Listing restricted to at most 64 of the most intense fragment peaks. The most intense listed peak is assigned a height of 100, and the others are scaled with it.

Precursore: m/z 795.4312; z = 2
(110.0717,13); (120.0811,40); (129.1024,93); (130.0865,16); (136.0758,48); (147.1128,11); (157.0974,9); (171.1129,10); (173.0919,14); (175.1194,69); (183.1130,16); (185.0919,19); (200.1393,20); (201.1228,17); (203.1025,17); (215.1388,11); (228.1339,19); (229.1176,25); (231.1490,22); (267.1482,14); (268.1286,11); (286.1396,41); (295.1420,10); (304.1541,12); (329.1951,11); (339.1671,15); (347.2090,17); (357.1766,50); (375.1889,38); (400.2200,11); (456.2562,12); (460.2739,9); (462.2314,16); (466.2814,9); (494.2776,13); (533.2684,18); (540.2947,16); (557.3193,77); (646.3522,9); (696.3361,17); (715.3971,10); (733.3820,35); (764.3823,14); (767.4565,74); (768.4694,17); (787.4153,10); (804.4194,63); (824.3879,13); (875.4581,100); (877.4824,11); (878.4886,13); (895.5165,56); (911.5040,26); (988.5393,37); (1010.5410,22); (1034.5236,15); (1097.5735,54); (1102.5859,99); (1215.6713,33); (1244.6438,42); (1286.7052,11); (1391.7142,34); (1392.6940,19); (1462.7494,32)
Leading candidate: TTTAINLAASLASAER [99%]
Molecular formula: C66H116N20O25; Calculated mass: 1588.8420 Da; Mass error: +3.6 ppm; Share of listed intensity explained: 39%; Bond coverage: 14 of 15; Protein match: Chromosome partitioning protein ParA (parA, Q1CVJ3); Measured neutral mass: 1588.848 Da
Matched peaks: 175.1194 -> y1, 185.0919 -> b2-18, 203.1025 -> b2, 286.1396 -> b3-18, 304.1541 -> b3, 357.1766 -> b4-18, 375.1889 -> b4, 400.2200 -> TAIN internal, 462.2314 -> y4, 533.2684 -> y5, 646.3522 -> y6, 715.3971 -> b7, 733.3820 -> y7, 804.4194 -> y8, 875.4581 -> y9, 988.5393 -> y10, 1102.5859 -> y11, 1215.6713 -> b13, 1286.7052 -> b14

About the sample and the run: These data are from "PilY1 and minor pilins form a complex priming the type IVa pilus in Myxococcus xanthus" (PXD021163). The sample derives from Myxococcus xanthus DK 1622. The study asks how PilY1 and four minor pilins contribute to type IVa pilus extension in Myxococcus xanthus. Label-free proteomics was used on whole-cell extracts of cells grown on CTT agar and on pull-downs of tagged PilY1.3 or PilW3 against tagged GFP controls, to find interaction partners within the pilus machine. The digestion used trypsin. The instrument used was Q Exactive.